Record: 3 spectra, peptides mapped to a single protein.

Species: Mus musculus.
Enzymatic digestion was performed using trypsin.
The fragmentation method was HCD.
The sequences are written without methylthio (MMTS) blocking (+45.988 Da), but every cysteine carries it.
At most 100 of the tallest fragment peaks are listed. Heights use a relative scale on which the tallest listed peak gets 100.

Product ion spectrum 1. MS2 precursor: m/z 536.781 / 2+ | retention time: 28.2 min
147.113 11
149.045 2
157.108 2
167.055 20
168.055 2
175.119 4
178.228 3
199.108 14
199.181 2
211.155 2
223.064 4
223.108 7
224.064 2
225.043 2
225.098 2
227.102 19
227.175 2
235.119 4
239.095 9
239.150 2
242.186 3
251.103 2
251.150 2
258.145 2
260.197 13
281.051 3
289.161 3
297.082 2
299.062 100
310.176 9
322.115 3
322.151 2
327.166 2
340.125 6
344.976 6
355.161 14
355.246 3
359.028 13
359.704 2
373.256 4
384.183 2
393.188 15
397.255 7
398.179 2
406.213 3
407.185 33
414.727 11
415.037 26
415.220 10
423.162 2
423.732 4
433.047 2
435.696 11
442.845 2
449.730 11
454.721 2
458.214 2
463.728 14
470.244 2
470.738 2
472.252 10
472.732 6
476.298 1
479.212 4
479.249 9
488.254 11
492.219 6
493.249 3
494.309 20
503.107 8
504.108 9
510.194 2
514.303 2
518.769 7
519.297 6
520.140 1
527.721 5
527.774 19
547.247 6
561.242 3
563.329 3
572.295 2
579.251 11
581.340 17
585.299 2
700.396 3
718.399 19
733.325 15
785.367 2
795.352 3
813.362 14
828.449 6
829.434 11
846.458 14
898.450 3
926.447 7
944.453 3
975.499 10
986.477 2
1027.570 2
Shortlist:
#1 PEQHSPHLK, probability 0.99
Peaks accounted for: y1 (147.11) | y2 (260.20) | y3 (397.26) | y4 (494.31) | y5 (581.34) | y6 (718.40) | y6++ (359.70) | y7 (846.46) | y7++ (423.73) | y8 (975.50) | y8++ (488.25) | b2 (227.10) | b3 (355.16) | b4 (492.22) | b5 (579.25) | b7 (813.36) | b7++ (407.19) | b8 (926.45) | b8++ (463.73) | y2-H2O (242.19) | y4-H2O (476.30) | y5-H2O (563.33) | y7-H2O (828.45) | y7-NH3 (829.43) | y7-H2O++ (414.73) | y7-NH3++ (415.22) | y8-H2O++ (479.25) | b5-H2O (561.24) | b7-H2O (795.35) | b7-H2O++ (398.18) | b8-H2O++ (454.72) | a2 (199.11) | a3 (327.17) | a7 (785.37) | a8 (898.45) | precursor-H2O++ (527.77) | int HS (225.10) | int PH (235.12) | int HL (251.15) | int HSP (322.15)

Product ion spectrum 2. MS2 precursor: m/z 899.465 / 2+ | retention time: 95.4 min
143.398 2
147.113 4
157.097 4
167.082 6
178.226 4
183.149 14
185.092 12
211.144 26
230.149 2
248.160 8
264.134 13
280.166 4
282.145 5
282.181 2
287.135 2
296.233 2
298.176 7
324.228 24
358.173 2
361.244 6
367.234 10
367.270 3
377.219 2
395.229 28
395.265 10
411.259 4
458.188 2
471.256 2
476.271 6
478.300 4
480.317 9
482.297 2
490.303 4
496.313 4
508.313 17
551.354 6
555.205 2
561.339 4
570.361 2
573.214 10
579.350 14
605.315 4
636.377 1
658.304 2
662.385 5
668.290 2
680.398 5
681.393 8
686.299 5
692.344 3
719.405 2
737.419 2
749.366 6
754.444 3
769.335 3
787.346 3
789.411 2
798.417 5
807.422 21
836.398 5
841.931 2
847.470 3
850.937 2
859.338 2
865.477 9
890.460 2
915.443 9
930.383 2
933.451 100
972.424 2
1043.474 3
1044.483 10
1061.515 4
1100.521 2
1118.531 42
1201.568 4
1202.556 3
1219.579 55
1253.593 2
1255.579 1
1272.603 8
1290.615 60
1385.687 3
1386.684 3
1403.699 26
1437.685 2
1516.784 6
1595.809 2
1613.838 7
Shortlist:
#1 PSPLLATGQPSGSEDLTK, probability 0.99
Peaks accounted for: y1 (147.11) | y2 (248.16) | y3 (361.24) | y4 (476.27) | y5 (605.32) | y6 (692.34) | y7 (749.37) | y8 (836.40) | y9 (933.45) | y10 (1061.52) | y11 (1118.53) | y12 (1219.58) | y13 (1290.62) | y14 (1403.70) | y15 (1516.78) | y16 (1613.84) | y16++ (807.42) | y17++ (850.94) | b2 (185.09) | b3 (282.15) | b4 (395.23) | b5 (508.31) | b6 (579.35) | b7 (680.40) | b8 (737.42) | b9 (865.48) | b15 (1437.69) | y2-H2O (230.15) | y9-H2O (915.44) | y10-NH3 (1044.48) | y11-H2O (1100.52) | y12-H2O (1201.57) | y12-NH3 (1202.56) | y13-H2O (1272.60) | y14-H2O (1385.69) | y14-NH3 (1386.68) | y16-H2O++ (798.42) | y17-H2O++ (841.93) | b2-H2O (167.08) | b3-H2O (264.13) | b4-H2O (377.22) | b5-H2O (490.30) | b6-H2O (561.34) | b7-H2O (662.39) | b8-H2O (719.41) | b9-H2O (847.47) | a2 (157.10) | a4 (367.23) | a5 (480.32) | a6 (551.35) | precursor-H2O++ (890.46) | int PL-CO (183.15) | int PL (211.14) | int SPL-H2O (280.17) | int TGQ (287.14) | int SPL (298.18) | int PLL (324.23) | int ATGQ (358.17) | int PLLA (395.27) | int SPLL (411.26) | int PSGSE (458.19) | int PLLAT (496.31) | int PSGSED (573.21)

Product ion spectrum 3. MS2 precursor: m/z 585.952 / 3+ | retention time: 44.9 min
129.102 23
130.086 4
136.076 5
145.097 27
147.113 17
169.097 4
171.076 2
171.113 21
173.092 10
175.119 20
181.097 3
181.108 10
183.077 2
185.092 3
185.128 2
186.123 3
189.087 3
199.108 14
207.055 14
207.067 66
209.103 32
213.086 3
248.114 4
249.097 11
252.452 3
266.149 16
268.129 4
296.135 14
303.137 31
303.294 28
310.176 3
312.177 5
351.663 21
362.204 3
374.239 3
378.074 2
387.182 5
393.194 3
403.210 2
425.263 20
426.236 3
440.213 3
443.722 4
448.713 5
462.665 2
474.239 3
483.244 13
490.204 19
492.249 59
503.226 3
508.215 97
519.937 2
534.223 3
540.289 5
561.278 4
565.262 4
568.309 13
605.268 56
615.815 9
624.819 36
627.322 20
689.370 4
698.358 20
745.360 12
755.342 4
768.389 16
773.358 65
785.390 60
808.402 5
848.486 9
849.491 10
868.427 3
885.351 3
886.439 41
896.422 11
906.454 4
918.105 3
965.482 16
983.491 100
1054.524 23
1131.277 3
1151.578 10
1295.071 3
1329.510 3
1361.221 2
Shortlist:
#1 HASPDPPAPTSASDLHR, probability 0.99
Peaks accounted for: y1 (175.12) | y2 (312.18) | y3 (425.26) | y4 (540.29) | y5 (627.32) | y6 (698.36) | y7 (785.39) | y8 (886.44) | y8++ (443.72) | y9 (983.49) | y9++ (492.25) | y10 (1054.52) | y11 (1151.58) | y12++ (624.82) | b2 (209.10) | b3 (296.14) | b5 (508.22) | b6 (605.27) | b6++ (303.14) | b7++ (351.66) | b8 (773.36) | b8++ (387.18) | b12++ (565.26) | y8-H2O (868.43) | y9-H2O (965.48) | y9-H2O++ (483.24) | y12-H2O++ (615.82) | b5-H2O (490.20) | b8-H2O (755.34) | a2 (181.11) | a8 (745.36) | int PA (169.10) | int TS-H2O (171.08) | int PT-CO (171.11) | int PT-H2O (181.10) | int SP (185.09) | int TS (189.09) | int PT (199.11) | int PD (213.09) | int PPA (266.15)

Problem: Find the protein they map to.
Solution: Nuclear receptor corepressor 2 (Ncor2, Q9WU42).